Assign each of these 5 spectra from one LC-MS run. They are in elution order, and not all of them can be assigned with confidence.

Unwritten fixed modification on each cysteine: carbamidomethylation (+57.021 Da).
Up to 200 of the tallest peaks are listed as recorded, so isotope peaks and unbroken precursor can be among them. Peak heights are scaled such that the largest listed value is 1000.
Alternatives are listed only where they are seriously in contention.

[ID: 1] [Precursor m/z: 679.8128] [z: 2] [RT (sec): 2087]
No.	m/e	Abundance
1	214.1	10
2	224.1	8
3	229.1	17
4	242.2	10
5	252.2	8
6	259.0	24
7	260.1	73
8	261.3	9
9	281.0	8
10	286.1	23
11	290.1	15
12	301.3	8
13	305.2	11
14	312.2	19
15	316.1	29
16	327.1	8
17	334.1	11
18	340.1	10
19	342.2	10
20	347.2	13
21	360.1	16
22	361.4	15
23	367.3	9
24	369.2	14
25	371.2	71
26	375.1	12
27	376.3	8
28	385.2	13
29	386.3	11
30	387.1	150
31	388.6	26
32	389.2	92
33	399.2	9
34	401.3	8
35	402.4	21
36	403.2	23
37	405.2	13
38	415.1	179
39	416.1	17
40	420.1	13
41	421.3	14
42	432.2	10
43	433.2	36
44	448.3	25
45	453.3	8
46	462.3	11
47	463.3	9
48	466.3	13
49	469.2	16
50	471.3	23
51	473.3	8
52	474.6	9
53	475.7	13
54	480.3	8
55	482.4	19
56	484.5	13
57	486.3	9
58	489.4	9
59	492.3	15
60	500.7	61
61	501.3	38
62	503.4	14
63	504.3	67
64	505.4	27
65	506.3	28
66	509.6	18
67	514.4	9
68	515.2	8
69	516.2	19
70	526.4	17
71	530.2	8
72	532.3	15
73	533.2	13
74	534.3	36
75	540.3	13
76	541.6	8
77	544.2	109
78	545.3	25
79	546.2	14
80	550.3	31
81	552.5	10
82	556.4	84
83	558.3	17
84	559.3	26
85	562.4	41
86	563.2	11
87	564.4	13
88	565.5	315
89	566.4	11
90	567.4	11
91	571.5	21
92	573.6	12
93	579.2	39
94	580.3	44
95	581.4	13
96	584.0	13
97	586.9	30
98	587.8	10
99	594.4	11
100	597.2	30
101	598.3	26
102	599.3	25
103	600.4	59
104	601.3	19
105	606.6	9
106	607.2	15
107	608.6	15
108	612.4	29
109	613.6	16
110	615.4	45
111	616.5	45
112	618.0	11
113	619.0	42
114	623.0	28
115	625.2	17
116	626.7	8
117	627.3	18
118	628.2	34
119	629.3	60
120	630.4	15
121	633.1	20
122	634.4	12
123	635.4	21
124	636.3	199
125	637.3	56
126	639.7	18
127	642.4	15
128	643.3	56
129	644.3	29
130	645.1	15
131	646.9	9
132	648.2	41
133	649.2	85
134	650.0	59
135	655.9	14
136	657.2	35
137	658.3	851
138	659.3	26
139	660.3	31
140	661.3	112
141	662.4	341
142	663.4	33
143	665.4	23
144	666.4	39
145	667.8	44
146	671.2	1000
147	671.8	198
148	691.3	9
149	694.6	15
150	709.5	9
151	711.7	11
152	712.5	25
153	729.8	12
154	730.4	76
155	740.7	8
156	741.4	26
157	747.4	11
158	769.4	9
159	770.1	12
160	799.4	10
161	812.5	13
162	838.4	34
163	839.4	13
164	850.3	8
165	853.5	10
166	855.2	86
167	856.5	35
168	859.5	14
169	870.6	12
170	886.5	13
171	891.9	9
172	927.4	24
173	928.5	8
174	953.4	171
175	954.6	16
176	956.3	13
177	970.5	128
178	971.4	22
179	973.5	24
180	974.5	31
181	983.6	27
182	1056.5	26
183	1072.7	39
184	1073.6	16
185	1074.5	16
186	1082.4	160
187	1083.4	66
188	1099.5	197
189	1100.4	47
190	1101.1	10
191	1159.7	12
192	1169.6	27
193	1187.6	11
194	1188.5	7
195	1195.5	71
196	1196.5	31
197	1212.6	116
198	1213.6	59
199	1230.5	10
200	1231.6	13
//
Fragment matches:
y2 +IK: 260.1
y3 +E: 389.2
y4 +D: 504.3
y6 +PE: 730.4
y9^2+ +ENR: 565.5
b5: 629.3
b8 +PED: 970.5
b9 +E: 1099.5
b10 +I: 1212.6
y5-18: 615.4
y9-18^2+: 556.4
b7-17: 838.4
b8-17: 953.4
b9-17: 1082.4
b10-17: 1195.5
precursor-18^2+: 671.2
y4 13C: 505.4
b5 13C: 630.4
b7-17 13C: 839.4
b8 13C: 971.4
b9-17 13C: 1083.4
b9 13C: 1100.4
b10-17 13C: 1196.5
b10 13C: 1213.6
Leading candidate: (carb)-ADENRPEDEIK
Conf.: fairly confident
Also possible: none
Residues the ladder does not order: A1-D2, E3-R5, P6-E7

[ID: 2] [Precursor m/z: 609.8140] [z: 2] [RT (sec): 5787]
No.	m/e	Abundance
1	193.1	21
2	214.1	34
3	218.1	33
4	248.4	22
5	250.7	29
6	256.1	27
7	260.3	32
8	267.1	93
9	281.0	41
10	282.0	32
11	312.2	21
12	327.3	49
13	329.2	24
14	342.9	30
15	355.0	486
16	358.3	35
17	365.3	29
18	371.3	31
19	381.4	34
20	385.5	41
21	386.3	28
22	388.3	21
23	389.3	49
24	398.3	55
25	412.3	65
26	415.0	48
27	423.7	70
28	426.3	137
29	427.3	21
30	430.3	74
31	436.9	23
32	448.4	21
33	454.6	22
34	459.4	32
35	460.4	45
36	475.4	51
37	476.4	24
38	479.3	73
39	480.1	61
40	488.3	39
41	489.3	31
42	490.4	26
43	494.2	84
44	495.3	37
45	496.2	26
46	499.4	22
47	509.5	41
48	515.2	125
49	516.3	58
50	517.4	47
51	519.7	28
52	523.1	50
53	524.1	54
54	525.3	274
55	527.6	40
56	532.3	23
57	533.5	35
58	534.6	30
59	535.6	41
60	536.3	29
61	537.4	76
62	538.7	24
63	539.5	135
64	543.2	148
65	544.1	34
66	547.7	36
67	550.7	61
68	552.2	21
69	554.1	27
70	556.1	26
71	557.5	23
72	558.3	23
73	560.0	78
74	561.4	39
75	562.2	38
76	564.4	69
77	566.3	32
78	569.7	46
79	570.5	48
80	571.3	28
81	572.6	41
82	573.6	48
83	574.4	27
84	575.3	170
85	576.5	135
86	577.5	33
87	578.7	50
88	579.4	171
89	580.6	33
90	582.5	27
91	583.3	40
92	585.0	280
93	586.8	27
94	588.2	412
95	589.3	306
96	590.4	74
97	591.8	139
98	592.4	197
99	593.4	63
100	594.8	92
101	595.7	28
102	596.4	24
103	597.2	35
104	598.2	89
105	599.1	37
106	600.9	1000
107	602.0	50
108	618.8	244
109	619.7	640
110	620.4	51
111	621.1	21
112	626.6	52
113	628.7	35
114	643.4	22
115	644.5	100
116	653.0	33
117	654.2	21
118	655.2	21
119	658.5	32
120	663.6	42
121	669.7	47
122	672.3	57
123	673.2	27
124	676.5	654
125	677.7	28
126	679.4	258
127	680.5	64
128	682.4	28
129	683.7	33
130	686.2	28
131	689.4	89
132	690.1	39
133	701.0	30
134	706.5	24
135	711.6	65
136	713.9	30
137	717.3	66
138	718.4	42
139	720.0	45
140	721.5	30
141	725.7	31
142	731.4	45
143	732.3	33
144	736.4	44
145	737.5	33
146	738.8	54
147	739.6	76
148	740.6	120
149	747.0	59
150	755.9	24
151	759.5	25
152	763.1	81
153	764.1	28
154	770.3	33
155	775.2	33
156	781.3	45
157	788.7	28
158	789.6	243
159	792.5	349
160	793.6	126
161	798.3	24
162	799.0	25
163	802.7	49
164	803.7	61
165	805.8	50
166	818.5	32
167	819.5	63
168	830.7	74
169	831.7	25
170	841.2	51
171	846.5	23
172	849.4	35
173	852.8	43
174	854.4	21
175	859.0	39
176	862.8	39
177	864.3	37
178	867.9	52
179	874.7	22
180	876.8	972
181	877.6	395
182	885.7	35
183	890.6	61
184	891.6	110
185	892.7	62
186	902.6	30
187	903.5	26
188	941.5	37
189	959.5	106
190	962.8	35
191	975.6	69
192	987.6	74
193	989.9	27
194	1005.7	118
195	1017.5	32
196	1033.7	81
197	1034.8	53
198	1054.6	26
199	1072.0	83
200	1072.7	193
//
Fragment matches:
y2 +IK: 260.3
y3 +E: 389.3
y4 +A: 460.4
y5 +D: 575.3
y6 +T: 676.5
y7 +I: 789.6
y9 +DT: 1005.7
b3 +(carb)-GID: 329.2
b4 +T: 430.3
b5 +I: 543.2
b6 +T: 644.5
b7 +D: 759.5
b9 +AE: 959.5
b10 +I: 1072.7
b5-18: 525.3
precursor-18^2+: 600.9
b5 13C: 544.1
y6 13C: 677.7
Leading candidate: (carb)-GIDTITDAEIK
Conf.: leaning
Also possible: none

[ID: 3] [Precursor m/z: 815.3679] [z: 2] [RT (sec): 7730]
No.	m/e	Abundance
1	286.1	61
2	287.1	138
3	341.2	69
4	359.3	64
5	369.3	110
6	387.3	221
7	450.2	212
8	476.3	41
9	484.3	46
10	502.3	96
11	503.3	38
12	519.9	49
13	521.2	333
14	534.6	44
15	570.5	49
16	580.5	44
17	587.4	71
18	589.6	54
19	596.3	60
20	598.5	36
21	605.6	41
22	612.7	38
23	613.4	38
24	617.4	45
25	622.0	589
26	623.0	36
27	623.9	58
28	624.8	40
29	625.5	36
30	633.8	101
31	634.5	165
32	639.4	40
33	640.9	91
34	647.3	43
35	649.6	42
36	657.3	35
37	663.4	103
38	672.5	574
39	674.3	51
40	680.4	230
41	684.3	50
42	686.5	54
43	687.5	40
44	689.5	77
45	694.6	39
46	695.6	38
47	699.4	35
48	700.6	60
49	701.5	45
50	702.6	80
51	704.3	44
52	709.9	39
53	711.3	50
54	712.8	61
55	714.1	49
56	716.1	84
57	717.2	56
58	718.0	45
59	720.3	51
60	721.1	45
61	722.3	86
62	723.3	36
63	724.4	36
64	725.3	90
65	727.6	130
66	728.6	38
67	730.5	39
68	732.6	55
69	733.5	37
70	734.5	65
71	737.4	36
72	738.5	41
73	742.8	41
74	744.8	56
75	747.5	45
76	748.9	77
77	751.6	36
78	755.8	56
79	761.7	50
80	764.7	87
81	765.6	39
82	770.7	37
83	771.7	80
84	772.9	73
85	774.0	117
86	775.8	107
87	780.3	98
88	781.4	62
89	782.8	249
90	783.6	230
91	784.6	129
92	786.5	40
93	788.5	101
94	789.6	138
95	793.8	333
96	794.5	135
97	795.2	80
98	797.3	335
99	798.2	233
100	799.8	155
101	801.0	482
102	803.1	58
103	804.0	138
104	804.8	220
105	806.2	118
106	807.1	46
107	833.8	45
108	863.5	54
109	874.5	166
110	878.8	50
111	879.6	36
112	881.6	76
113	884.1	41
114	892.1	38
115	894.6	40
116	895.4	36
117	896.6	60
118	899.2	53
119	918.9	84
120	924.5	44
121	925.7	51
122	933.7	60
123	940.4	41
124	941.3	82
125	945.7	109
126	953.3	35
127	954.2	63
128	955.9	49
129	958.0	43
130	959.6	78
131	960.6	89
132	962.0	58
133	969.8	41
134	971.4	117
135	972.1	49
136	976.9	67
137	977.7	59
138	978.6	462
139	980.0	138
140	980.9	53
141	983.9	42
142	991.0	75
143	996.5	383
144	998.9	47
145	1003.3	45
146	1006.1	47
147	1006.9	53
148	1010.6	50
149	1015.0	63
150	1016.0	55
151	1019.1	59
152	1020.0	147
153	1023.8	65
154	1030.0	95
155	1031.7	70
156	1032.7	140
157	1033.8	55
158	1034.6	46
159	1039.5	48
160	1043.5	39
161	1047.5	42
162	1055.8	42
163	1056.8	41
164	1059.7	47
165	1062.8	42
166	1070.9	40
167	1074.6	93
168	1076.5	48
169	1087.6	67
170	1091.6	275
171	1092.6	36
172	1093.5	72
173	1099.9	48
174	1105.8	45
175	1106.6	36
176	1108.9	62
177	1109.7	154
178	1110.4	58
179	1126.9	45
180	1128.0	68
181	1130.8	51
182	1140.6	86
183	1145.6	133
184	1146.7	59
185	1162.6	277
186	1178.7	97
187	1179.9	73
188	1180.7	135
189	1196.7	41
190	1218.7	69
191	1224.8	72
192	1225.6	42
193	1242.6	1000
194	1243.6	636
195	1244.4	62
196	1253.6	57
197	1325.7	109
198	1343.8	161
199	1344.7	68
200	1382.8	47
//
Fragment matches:
y6: 734.5
y8 +DF: 996.5
y9 +I: 1109.7
y10 +A: 1180.7
y11 +Y: 1343.8
y11^2+: 672.5
b3 +(carb)-DGA: 287.1
b4 +Y: 450.2
b5 +A: 521.2
b6 +I: 634.5
b10: 1140.6
b11 +L: 1253.6
y9-18: 1091.6
y10-18: 1162.6
y11-18: 1325.7
y11 13C: 1344.7
Leading candidate: (carb)-DGAYAIDFEDLETK
Conf.: fairly confident
Also possible: none
Residues the ladder does not order: D1-A3, D7-F8, E9-D10, E12-K14

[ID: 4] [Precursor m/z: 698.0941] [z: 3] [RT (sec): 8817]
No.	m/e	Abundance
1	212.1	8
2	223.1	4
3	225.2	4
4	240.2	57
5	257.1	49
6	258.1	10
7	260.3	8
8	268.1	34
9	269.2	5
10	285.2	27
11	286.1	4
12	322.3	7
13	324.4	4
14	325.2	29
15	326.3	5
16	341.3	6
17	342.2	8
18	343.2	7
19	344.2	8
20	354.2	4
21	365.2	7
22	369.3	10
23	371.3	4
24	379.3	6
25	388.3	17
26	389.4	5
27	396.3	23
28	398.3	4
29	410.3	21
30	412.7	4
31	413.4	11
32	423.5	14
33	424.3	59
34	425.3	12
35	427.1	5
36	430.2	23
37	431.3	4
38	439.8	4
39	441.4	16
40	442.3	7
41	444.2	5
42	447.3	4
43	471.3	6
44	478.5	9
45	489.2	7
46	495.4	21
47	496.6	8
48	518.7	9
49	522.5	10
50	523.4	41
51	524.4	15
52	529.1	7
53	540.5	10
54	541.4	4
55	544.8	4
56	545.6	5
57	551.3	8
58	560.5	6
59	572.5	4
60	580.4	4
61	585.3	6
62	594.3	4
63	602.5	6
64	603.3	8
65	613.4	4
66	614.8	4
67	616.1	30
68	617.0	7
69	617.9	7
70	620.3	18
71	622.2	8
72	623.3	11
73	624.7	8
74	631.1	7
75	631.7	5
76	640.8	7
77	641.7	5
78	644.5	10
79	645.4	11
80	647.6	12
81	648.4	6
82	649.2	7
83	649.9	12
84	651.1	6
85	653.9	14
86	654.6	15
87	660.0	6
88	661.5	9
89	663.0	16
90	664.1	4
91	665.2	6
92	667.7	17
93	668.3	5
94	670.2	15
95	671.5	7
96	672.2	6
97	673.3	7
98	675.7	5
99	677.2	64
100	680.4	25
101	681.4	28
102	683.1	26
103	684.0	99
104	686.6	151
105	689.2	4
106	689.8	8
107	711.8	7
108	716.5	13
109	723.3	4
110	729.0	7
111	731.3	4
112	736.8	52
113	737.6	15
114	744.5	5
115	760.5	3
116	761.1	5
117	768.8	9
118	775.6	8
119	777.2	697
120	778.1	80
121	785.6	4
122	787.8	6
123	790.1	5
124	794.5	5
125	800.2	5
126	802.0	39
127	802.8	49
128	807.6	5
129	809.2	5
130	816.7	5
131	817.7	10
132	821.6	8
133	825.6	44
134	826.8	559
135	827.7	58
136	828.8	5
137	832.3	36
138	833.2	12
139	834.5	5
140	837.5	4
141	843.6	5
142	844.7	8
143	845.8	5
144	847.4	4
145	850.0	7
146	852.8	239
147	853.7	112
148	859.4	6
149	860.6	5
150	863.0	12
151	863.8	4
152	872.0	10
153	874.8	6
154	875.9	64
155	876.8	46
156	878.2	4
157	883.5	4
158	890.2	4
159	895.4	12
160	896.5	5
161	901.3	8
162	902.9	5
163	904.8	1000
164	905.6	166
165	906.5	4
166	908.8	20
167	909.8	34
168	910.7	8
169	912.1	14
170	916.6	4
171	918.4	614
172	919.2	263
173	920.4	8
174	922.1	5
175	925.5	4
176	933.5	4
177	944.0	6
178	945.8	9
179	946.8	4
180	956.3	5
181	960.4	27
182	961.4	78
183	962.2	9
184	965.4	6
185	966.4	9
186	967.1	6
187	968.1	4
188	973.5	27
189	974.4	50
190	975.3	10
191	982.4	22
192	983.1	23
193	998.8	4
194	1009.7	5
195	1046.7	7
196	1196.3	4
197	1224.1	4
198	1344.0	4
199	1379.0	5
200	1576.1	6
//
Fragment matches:
y4: 430.2
y15^2+: 777.2
y16^2+ +V: 826.8
y18^2+ +GV: 904.8
y19^2+ +L: 961.4
b2 +(carb)-KL: 285.2
b19^2+: 973.5
b2-17: 268.1
b3-17: 325.2
b4-17: 424.3
b5-17: 523.4
a2: 257.1
b4-17 13C: 425.3
y4 13C: 431.3
b5-17 13C: 524.4
Leading candidate: (carb)-KLGVVPILRAGLGMVDGILK
Conf.: leaning
Also possible: K(carb)LGVVPILRAGLGMVDGILK (doubtful)

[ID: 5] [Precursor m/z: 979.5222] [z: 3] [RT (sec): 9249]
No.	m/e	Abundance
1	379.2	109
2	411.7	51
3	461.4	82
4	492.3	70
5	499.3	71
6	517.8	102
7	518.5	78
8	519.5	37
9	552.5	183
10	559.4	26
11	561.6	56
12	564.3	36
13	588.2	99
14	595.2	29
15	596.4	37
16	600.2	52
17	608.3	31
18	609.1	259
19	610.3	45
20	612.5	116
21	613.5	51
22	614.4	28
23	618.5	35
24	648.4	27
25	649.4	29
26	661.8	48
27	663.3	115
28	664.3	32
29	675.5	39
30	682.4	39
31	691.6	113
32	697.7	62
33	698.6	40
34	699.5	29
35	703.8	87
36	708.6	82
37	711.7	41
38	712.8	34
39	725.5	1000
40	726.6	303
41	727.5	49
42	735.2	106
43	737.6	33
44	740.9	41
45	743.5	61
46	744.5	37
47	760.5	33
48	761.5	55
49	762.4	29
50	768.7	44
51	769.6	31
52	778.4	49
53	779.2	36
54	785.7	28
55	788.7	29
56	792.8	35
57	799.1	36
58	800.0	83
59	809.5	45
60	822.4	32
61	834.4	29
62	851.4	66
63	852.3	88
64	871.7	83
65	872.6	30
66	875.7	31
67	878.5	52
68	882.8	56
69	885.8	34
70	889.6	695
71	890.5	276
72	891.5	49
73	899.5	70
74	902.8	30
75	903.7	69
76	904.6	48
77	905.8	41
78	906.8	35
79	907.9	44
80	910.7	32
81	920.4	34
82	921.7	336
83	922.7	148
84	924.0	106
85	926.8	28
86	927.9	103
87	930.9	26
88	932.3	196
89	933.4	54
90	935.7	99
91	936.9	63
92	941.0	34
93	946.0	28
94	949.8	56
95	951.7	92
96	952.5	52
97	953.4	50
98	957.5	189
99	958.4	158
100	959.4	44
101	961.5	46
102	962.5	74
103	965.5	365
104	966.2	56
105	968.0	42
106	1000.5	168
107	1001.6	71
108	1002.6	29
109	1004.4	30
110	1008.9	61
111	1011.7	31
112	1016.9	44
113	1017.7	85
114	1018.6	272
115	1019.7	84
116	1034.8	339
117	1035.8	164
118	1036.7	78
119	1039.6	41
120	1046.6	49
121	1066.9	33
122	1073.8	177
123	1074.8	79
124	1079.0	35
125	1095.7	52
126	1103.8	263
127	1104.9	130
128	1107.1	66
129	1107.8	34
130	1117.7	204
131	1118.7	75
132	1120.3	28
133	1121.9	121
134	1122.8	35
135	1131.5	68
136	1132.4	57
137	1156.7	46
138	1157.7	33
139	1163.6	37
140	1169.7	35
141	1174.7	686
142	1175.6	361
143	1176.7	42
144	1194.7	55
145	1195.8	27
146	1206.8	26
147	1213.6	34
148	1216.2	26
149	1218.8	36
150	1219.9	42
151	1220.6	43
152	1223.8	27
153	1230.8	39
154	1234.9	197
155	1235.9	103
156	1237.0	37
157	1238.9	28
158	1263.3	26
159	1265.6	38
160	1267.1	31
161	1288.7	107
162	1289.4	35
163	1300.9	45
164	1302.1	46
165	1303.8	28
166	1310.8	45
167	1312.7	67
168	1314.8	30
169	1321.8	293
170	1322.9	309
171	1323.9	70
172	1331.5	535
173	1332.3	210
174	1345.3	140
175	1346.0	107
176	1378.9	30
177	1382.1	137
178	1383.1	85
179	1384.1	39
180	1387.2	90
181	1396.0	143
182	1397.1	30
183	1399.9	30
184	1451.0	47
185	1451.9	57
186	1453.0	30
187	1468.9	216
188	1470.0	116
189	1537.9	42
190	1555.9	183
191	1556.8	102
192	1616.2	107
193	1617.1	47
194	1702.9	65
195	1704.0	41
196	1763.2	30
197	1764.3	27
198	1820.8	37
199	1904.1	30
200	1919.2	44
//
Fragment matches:
y6: 663.3
y8 +PE: 889.6
y9 +E: 1018.6
y10 +V: 1117.7
y11 +G: 1174.7
y12 +F: 1321.8
y14 +SF: 1555.9
y15 +F: 1702.9
y15^2+: 852.3
y25^3+: 927.9
b4: 499.3
b5 +I: 612.5
b6 +L: 725.5
b8 +PV: 921.7
b8^2+: 461.4
b9 +I: 1034.8
b10 +S: 1121.9
b11 +L: 1234.9
b12^2+ +F: 691.6
b14 +SF: 1616.2
b15 +F: 1763.2
b17 +GV: 1919.2
b24^2+: 1331.5
b25^2+ +E: 1396.0
y9-18: 1000.5
y11-18: 1156.7
b6-17: 708.6
b8-18: 903.7
b9-17: 1017.7
b10-18: 1103.8
b13^2+ or y13^2+: 735.2
b12 or y25-18^2+: 1382.1
y13 or b13: 1468.9
b5 13C: 613.5
y6 13C: 664.3
b6 13C: 726.6
y8 13C: 890.5
b8 13C: 922.7
y9 13C: 1019.7
b9 13C: 1035.8
b10-18 13C: 1104.9
y10 13C: 1118.7
b10 13C: 1122.8
y11-18 13C: 1157.7
y11 13C: 1175.6
b11 13C: 1235.9
y14 13C: 1556.8
b14 13C: 1617.1
y15 13C: 1704.0
b15 13C: 1764.3
Leading candidate: (carb)-LRGEILPVISLFSFFGVEPEGSKDEK
Conf.: leaning
Also possible: none

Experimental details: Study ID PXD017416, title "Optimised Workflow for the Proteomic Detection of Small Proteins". Sample source (organism): Bacillus subtilis subsp. subtilis str. 168. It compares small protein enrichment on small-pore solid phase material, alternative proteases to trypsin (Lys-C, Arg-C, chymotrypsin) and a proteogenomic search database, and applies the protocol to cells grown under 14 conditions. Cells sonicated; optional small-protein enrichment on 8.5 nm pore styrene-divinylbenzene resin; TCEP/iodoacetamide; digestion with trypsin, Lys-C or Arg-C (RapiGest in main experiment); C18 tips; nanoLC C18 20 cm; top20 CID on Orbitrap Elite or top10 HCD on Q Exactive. Recorded for this sample: strain: 168 trp+; material: cells; extract: Lys-C digest; method: LTQ Orbitrap Elite, CID. enzyme=trypsin. Precursors were fragmented using CID. MS2 resolution: low (0.5 m/z tolerance).